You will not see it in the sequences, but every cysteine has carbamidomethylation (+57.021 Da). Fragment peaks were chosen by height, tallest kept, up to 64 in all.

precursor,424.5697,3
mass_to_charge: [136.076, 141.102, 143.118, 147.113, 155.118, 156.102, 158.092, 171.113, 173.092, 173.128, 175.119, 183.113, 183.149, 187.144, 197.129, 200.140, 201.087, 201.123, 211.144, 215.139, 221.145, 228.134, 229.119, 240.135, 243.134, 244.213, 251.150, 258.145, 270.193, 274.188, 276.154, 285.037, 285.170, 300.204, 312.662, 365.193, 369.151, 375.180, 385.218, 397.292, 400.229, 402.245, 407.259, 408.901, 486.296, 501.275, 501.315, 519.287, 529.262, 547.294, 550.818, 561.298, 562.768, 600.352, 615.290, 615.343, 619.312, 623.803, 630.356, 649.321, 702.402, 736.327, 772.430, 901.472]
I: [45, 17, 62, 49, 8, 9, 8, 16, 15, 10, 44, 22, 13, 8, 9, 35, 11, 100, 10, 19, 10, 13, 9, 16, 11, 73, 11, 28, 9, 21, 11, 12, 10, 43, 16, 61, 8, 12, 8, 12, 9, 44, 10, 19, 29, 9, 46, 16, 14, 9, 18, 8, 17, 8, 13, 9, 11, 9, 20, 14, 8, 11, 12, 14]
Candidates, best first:
  LEKEAAEVQVR (0.99)
Elemental formula: C54H94N16O19
Calculated monoisotopic mass: 1270.6881 Da
Precursor error: -0.7 ppm
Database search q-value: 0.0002
Source protein: Myosin heavy chain (EHI_110180, C4LU72)
Organism: Entamoeba histolytica
Order not fixed by the main ion series: L1-E2
Assigned peaks: {"158.092": "y1-NH3", "175.119": "y1", "215.139": "a2", "243.134": "b2", "274.188": "y2", "385.218": "y3-NH3", "402.245": "y3", "501.315": "y4", "630.356": "y5", "772.430": "y7", "901.472": "y8"}

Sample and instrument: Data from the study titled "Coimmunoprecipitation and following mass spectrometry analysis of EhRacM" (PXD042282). Derived from Entamoeba histolytica HM-1:IMSS. The digesting enzyme was trypsin. MS/MS acquired on Orbitrap Fusion Lumos.